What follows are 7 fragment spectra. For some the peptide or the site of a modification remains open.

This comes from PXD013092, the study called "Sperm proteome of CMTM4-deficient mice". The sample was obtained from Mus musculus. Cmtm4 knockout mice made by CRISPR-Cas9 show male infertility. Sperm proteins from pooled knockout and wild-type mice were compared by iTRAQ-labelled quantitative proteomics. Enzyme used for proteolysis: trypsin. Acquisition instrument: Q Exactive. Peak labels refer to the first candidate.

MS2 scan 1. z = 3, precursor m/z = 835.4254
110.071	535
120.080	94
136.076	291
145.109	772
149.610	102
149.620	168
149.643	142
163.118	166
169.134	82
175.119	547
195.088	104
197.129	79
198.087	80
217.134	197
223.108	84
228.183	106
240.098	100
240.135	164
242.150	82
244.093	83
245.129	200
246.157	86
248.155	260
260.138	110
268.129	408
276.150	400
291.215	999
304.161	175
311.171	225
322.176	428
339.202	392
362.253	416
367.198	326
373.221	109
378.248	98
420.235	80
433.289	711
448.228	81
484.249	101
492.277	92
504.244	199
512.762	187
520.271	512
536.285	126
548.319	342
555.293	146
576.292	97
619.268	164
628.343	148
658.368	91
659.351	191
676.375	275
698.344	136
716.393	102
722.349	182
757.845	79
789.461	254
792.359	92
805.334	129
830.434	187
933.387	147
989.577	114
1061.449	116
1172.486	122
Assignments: 291.215 y1 +K(itraq4), 362.253 y2 +A, 433.289 y3 +A, 548.319 y4 +D, 676.375 y5 +Q, 789.461 y6 +L, 989.577 y8 +SL, 276.150 b1 +(itraq4)-M, 520.271 b3 +PF, 716.393 b5 +PV, 830.434 b6 +N, 484.249 b7 2+ +H, 512.762 b8 2+ +G, 658.368 y5-H2O, 659.351 y5-NH3, 504.244 b8-NH3 2+, 248.155 a1, 492.277 a3, 169.134 internal PV-CO, 195.088 internal HG, 197.129 internal PV, 217.134 internal PF-CO, 242.150 internal LQ, 244.093 internal QD, 245.129 internal PF, 311.171 internal PVN, 448.228 internal PVNH, 555.293 internal PFPVN, 576.292 internal PVNHGA, 110.071 immonium H, 120.080 immonium F, 145.109 cleaved tag
Proposed sequence: (itraq4)-MPFPVNHGASSEDSLLQDAAK(itraq4) at M+2 (prob. 99%)
Bonds covered: 13 of 20 | From protein: Ubiquitin carboxyl-terminal hydrolase isozyme L1 (Uchl1, Q9R0P9) | Order taken from the database: P2-F3, P4-V5, A9-D13, S14-L15

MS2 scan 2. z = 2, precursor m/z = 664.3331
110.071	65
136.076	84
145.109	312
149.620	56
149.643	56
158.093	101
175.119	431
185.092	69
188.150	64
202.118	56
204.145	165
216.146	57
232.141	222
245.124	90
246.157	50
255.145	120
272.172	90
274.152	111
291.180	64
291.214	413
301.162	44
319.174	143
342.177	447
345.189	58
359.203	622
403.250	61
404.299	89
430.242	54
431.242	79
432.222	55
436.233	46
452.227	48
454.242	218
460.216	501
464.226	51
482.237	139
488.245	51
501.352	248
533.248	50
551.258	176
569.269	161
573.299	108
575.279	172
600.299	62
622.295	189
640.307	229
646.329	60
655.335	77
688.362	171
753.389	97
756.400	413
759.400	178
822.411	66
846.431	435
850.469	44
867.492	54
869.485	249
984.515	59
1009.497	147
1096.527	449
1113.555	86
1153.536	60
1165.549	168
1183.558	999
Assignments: 175.119 y1 +R, 359.203 y3 +PS, 488.245 y4 +E, 575.279 y5 +S, 688.362 y6 +L, 759.400 y7 +A, 846.431 y8 +S, 1009.497 y9 +Y, 1096.527 y10 +S, 232.141 b1 +(itraq4)-S, 319.174 b2 +S, 482.237 b3 +Y, 569.269 b4 +S, 640.307 b5 +A, 753.389 b6 +L, 158.093 y1-NH3, 245.124 y2-NH3, 342.177 y3-NH3, 301.162 b2-H2O, 464.226 b3-H2O, 551.258 b4-H2O, 622.295 b5-H2O, 822.411 b7-H2O, 204.145 a1, 291.180 a2, 454.242 a3, 655.335 precursor-H2O 2+, 185.092 internal PS, 136.076 immonium Y, 145.109 cleaved tag
Proposed sequence: (itraq4)-SSYSALSEPSR (prob. 99%)
Bonds covered: 9 of 10 | From protein: Enoyl-[acyl-carrier-protein] reductase, mitochondrial (Mecr, Q9DCS3) | Cleavage: one end was not made by the enzyme | Order taken from the database: P9-S10

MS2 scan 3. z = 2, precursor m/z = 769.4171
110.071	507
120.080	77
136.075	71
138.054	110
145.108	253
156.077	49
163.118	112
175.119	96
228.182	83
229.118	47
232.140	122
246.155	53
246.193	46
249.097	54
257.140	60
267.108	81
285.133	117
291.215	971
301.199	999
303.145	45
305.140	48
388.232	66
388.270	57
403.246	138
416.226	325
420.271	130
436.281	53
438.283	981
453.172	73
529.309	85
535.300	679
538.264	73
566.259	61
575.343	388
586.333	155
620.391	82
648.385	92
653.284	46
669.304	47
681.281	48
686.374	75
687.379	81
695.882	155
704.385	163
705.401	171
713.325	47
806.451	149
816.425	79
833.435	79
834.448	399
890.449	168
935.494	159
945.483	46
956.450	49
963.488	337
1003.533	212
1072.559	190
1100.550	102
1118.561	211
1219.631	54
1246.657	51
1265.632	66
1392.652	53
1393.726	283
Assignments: 291.215 y1 +K(itraq4), 438.283 y2 +F, 575.343 y3 +H, 704.385 y4 +E, 833.435 y5 +E, 890.449 y6 +G, 1003.533 y7 +L, 1118.561 y8 +D, 695.882 y9 2+ +K(itraq4), 420.271 b2 +FK(itraq4), 535.300 b3 +D, 648.385 b4 +L, 705.401 b5 +G, 834.448 b6 +E, 963.488 b7 +E, 1100.550 b8 +H, 686.374 y4-H2O, 403.246 b2-NH3, 945.483 b7-H2O, 620.391 a4, 806.451 a6, 935.494 a7, 1072.559 a8, 229.118 internal DL, 249.097 internal EH-H2O, 257.140 internal HF-CO, 267.108 internal EH, 285.133 internal HF, 388.232 internal K(itraq4)D, 453.172 internal GEEH, 110.071 immonium H, 120.080 immonium F, 145.108 cleaved tag
Proposed sequence: FK(itraq4)DLGEEHFK(itraq4) (prob. 99%)
Bonds covered: 9 of 9 | From protein: Albumin (ALB, P02769) | Order taken from the database: none

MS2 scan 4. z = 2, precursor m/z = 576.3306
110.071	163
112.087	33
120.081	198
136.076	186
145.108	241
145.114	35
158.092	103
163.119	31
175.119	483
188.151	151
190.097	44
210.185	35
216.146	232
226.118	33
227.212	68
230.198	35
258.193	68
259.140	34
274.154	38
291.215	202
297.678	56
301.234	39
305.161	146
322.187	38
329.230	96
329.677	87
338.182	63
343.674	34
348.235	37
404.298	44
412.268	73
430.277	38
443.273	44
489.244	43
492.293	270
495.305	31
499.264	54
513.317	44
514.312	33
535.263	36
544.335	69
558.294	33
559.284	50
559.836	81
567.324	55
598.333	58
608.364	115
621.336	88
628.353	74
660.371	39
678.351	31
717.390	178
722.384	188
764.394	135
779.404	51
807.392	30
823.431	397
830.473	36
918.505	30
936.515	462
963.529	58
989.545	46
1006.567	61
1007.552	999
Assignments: 175.119 y1 +R, 322.187 y2 +F, 492.293 y4 +GI, 621.336 y5 +E, 722.384 y6 +T, 823.431 y7 +T, 936.515 y8 +L, 216.146 b1 +(itraq4)-A, 329.230 b2 +L, 430.277 b3 +T, 660.371 b5 +TE, 717.390 b6 +G, 830.473 b7 +I, 158.092 y1-NH3, 305.161 y2-NH3, 918.505 y8-H2O, 412.268 b3-H2O, 513.317 b4-H2O, 188.151 a1, 301.234 a2, 567.324 precursor-H2O 2+, 112.087 immonium R-NH3, 120.081 immonium F, 145.108 cleaved tag
Proposed sequence: (itraq4)-ALTTEGIFR (prob. 99%)
Bonds covered: 8 of 8 | From protein: Rho GTPase-activating protein 1 (Arhgap1, Q5FWK3) | Cleavage: one end was not made by the enzyme | Order taken from the database: none

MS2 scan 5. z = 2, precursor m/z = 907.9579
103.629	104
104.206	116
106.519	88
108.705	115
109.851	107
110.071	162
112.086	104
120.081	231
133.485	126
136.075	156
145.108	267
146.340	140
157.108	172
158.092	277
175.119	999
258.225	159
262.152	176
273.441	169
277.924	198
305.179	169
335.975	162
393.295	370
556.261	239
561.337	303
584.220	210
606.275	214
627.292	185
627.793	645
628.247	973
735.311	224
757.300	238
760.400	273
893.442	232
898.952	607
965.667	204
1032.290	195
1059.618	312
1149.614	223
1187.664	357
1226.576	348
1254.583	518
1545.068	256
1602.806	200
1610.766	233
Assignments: 175.119 y1 +R, 262.152 y2 +S, 561.337 y5 +VLS, 1187.664 y11, 628.247 b5, 757.300 b6 +E, 1254.583 b11, 157.108 y1-H2O, 158.092 y1-NH3, 305.179 a2, 898.952 precursor-H2O 2+, 112.086 immonium R-NH3, 145.108 cleaved tag
Proposed sequence: (itraq4)-GMGTDEAAIIEVLSSR, carrying a sodium ion in place of a proton (+21.982 Da) at an undetermined site (prob. 40%) or something unlisted (prob. 60%)

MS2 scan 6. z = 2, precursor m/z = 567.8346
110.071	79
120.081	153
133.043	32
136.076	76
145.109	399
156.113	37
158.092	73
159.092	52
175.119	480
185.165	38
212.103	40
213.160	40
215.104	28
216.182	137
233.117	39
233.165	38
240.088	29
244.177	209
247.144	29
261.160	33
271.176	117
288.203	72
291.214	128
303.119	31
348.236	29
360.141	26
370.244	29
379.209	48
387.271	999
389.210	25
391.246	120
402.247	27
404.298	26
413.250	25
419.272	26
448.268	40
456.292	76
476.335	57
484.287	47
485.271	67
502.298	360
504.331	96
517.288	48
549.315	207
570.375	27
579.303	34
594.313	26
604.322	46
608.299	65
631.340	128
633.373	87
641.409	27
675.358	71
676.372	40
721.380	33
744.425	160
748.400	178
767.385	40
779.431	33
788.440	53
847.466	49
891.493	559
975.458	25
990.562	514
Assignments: 175.119 y1 +R, 288.203 y2 +I, 387.271 y3 +V, 502.298 y4 +N(deam), 631.340 y5 +E, 744.425 y6 +L, 891.493 y7 +F, 244.177 b1 +(itraq4)-V, 391.246 b2 +F, 504.331 b3 +L, 633.373 b4 +E, 748.400 b5 +N(deam), 847.466 b6 +V, 158.092 y1-NH3, 271.176 y2-NH3, 370.244 y3-NH3, 484.287 y4-H2O, 485.271 y4-NH3, 216.182 a1, 476.335 a3, 185.165 internal VI-CO, 213.160 internal VI, 215.104 internal N(deam)V, 233.165 internal FL-CO, 261.160 internal FL, 120.081 immonium F, 145.109 cleaved tag
Proposed sequence: (itraq4)-VFLEN(deam)VIR (prob. 99%)
Bonds covered: 7 of 7 | Order taken from the database: none

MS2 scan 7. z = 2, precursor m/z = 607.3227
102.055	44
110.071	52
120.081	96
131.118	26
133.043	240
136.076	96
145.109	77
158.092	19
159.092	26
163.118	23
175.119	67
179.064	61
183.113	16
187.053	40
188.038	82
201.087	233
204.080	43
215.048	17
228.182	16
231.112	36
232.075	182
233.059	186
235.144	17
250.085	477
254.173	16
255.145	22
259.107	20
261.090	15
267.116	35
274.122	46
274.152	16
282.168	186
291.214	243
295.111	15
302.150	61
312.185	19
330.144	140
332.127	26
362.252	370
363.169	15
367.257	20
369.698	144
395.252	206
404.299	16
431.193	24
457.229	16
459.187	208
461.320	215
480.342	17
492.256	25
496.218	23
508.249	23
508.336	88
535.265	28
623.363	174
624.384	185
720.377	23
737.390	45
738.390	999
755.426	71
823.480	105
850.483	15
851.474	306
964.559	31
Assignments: 250.085 y2 +C(cam)A, 363.169 y3 +I, 282.168 b1 +(itraq4)-H, 395.252 b2 +I, 508.336 b3 +L, 623.363 b4 +D, 312.185 b4 2+, 738.390 b5 +D, 369.698 b5 2+, 851.474 b6 +I, 964.559 b7 +I, 232.075 y2-H2O, 720.377 b5-H2O, 254.173 a1, 367.257 a2, 480.342 a3, 823.480 a6, 274.122 internal IC(cam), 457.229 internal ILDD, 110.071 immonium H, 133.043 immonium C(cam), 145.109 cleaved tag
Proposed sequence: (itraq4)-HILDDIIC(cam)A (prob. 99%)
Bonds covered: 7 of 8 | From protein: Sperm acrosome-associated protein 5 (Spaca5, A2AE20) | Cleavage: one end was not made by the enzyme | Order taken from the database: C8-A9